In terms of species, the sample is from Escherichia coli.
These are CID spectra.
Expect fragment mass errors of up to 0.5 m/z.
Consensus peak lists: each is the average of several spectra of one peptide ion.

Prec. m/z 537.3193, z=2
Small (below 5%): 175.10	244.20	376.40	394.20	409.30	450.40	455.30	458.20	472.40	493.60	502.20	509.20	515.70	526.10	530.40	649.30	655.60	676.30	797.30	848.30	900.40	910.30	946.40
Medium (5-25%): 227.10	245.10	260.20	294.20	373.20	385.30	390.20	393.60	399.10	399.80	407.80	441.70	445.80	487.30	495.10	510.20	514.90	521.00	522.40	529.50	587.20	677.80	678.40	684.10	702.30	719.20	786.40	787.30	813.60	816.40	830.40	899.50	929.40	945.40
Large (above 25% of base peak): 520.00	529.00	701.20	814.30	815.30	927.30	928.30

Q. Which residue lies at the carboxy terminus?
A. The residue is lysine (K).

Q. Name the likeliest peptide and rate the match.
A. SRETLNLLK (confidence 99%)

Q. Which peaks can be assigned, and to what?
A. 260.20 (y2), 487.30 (y4), 830.40 (y7), 587.20 (b5), 294.20 (b5²⁺), 814.30 (b7), 407.80 (b7²⁺), 927.30 (b8), 227.10 (b2-NH3), 797.30 (b7-NH3), 910.30 (b8-NH3), 786.40 (a7), 899.50 (a8), 701.20 (y6 or b6), 529.00 (parent-NH3²⁺), 815.30 (b7 iso1), 928.30 (b8 iso1)

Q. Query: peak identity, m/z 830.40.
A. It is y7 at m/z 830.40: the last 7 residues (ETLNLLK), charge 1+.

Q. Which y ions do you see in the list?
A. y2, y4 and y7.

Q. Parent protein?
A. Uncharacterized protein YfgD (yfgD, P76569), residues 16 to 24.

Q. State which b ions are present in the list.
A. b5, b7 and b8.